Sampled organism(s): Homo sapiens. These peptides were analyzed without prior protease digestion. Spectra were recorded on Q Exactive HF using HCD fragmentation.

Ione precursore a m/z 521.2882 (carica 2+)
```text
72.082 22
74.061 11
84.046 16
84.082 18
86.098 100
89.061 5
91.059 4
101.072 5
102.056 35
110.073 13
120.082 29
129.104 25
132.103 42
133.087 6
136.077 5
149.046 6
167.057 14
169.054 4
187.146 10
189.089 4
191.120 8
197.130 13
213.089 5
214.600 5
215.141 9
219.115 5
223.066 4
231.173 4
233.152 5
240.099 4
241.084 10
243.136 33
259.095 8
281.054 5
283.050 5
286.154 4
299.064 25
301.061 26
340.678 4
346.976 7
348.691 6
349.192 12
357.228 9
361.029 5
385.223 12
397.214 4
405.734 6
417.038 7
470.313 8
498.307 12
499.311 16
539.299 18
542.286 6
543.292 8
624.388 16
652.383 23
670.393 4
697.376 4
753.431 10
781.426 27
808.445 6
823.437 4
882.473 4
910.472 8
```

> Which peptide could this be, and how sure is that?
REVPGIEEL [almost certain, 99%]

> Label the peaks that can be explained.
* 72.082 = immonium V
* 84.046 = immonium E-H2O
* 86.098 = immonium L/I
* 102.056 = immonium E
* 132.103 = y1
* 243.136 = y2-H2O
* 286.154 = b2
* 357.228 = a3
* 385.223 = b3
* 397.214 = internal PGIE
* 539.299 = b5
* 542.286 = y5-H2O
* 624.388 = a6
* 652.383 = b6
* 753.431 = a7
* 781.426 = b7
* 882.473 = a8
* 910.472 = b8